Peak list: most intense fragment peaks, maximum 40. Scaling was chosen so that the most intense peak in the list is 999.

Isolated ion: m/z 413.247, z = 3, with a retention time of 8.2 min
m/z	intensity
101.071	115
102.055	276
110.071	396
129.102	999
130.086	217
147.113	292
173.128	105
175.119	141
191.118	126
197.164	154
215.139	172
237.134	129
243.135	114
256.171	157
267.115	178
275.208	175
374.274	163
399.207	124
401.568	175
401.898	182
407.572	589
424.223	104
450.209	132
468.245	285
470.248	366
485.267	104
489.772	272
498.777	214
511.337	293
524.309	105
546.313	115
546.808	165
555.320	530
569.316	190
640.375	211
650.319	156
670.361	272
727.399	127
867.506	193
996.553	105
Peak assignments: 129.102 is y(1)-H2O+, 407.572 is p-NH3+++, 555.320 is y(9)++, 110.071 is imm. H, 511.337 is y(4)+, 147.113 is y(1)+, 468.245 is b(4)-NH3+, 102.055 is imm. E, 489.772 is y(8)-H2O++, 130.086 is y(1)-NH3+, 498.777 is y(8)++, 640.375 is y(5)+, 867.506 is y(7)+, 275.208 is y(2)+, 546.808 is y(9)-NH3++, 374.274 is y(3)+, 256.171 is y(4)++, 237.134 is internal HV, 727.399 is b(6)+, 546.313 is b(9)++, 243.135 is b(4)++, 996.553 is y(8)+, 424.223 is b(7)-NH3++, 485.267 is b(4)+
Proposed sequence: KLENLEHVKK
Probability: 0.99
Other candidates: none
Elemental formula: C55H96N16O16 | Theoretical neutral mass: 1236.7190 Da | Bonds covered: 9 of 9 | Protein: ABC transporter related (Amuc_0003, B2UL61) | Protein positions: 242-251 | Observed mass: 1236.719 Da | Order not fixed by the main ion series: none

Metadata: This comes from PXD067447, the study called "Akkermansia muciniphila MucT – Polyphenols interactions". Sampled organism(s): Akkermansia muciniphila ATCC BAA-835. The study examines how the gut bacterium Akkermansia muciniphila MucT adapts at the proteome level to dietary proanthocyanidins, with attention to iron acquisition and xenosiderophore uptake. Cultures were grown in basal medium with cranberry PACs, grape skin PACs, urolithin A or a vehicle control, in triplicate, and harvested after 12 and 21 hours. The sample: strain: MucT (ATCC BAA-835); material: cells; medium: basal medium; treatment: vehicle control; time: 12 h. The digestion used trypsin. Fragmentation was carried out by HCD, with Orbitrap Exploris 480 as the instrument.